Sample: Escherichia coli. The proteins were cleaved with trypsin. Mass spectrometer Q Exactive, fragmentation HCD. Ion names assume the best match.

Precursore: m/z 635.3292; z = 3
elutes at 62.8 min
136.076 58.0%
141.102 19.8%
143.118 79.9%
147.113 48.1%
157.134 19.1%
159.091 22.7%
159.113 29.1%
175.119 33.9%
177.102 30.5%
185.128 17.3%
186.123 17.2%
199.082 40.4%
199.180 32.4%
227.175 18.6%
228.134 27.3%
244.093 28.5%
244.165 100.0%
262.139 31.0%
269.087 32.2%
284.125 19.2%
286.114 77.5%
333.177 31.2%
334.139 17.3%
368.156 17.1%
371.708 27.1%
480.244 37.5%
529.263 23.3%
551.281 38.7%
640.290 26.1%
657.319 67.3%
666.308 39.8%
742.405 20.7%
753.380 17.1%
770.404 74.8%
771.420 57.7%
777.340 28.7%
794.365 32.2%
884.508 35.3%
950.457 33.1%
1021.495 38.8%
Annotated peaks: [(147.113, "y_1+ +K"), (262.139, "y_2+ +D"), (333.177, "y_3+ +A"), (480.244, "y_4+ +F"), (551.281, "y_5+ +A"), (666.308, "y_6+ +D"), (794.365, "y_7+ +Q"), (950.457, "y_9+ +GV"), (1021.495, "y_10+ +A"), (529.263, "b_4+"), (657.319, "b_5+ +Q"), (770.404, "b_6+ +L"), (777.340, "y_7-NH3+"), (640.290, "b_5-NH3+"), (753.380, "b_6-NH3+"), (143.118, "a_1+"), (742.405, "a_6+"), (157.134, "internal-IA-CO"), (185.128, "internal-IA"), (199.180, "internal-LI-CO"), (227.175, "internal-LI"), (228.134, "internal-VQ"), (244.093, "internal-DQ"), (334.139, "internal-DAF")]
Candidate: [+57.0215]-LDKDQLIAGVQDAFADK (more likely than not, 70%)